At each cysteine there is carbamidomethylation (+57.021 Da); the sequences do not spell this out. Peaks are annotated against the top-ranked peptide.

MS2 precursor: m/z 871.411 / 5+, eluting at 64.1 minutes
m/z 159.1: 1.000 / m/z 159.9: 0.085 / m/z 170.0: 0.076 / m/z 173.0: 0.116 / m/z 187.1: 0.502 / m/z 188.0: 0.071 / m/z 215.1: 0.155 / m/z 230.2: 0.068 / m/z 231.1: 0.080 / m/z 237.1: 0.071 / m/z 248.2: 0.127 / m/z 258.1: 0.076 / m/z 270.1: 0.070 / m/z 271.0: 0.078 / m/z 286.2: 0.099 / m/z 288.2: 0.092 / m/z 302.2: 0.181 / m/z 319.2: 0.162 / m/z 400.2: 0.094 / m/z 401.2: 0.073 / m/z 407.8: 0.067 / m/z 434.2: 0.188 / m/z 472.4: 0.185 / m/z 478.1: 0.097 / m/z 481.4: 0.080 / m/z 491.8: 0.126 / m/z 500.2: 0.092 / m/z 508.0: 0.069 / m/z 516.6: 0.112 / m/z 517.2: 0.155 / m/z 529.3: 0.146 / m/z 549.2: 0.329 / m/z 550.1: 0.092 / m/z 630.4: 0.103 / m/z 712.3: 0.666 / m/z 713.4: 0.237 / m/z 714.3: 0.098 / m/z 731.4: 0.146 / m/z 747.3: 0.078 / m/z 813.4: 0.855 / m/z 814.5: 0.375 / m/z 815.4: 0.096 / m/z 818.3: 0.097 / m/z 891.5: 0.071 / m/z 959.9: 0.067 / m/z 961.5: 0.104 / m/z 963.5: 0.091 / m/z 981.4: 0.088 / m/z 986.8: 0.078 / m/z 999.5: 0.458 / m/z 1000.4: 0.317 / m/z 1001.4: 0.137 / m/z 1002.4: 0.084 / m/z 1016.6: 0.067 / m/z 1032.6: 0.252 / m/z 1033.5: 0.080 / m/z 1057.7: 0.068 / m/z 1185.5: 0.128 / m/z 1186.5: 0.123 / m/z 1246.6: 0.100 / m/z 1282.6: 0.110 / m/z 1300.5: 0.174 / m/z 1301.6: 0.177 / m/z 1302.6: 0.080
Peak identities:
y2: 248.2
y3: 319.2
y4: 434.2
y5: 549.2
y6: 712.3
y7: 813.4
y8: 999.5
y8++: 500.2
y10: 1185.5
y11: 1300.5
b2: 215.1
b4: 400.2
b5: 529.3
b6: 630.4
b7: 731.4
b9: 961.5
b9++: 481.4
b10++: 517.2
b12: 1246.6
y2-H2O: 230.2
y2-NH3: 231.1
y3-NH3: 302.2
y8-H2O: 981.4
y11-H2O: 1282.6
a2: 187.1
b10 or b20++: 1032.6
imm(W): 159.1
y5 isotope: 550.1
y7 isotope: 814.5
y8 isotope: 1000.4
Rank 1: TLKGETTTEAVDAATAEKVFKQYANDNGVDGEWTYDDATK
ID confidence: 90%
Modifications: none
Molecular formula: C188H286N48O71
Calculated monoisotopic mass: 4352.0244 Da
Explained intensity: 69%
Protein: Immunoglobulin G-binding protein G (spg, P06654)
Precursor neutral mass: 4352.019 Da
Order taken from the database: T1-L2, K3-G4, T8-E9, V11-D12, A13-V29, G31-E32, T39-K40

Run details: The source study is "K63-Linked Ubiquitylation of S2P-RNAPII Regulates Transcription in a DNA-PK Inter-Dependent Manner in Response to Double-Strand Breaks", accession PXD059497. Source species: Homo sapiens. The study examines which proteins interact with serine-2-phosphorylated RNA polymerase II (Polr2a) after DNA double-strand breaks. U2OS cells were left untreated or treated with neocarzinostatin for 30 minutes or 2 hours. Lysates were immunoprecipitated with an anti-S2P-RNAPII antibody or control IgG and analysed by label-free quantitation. Conditions of this sample: strain: U2OS; material: cell lysate immunoprecipitate; treatment: neocarzinostatin; time: 2 h; antibody: control IgG; extract: immunoprecipitation, on-bead digestion. Cleaved with trypsin. Spectra were acquired by HCD fragmentation; the instrument was Orbitrap Fusion Lumos. MS2 resolution: low (0.5 m/z tolerance).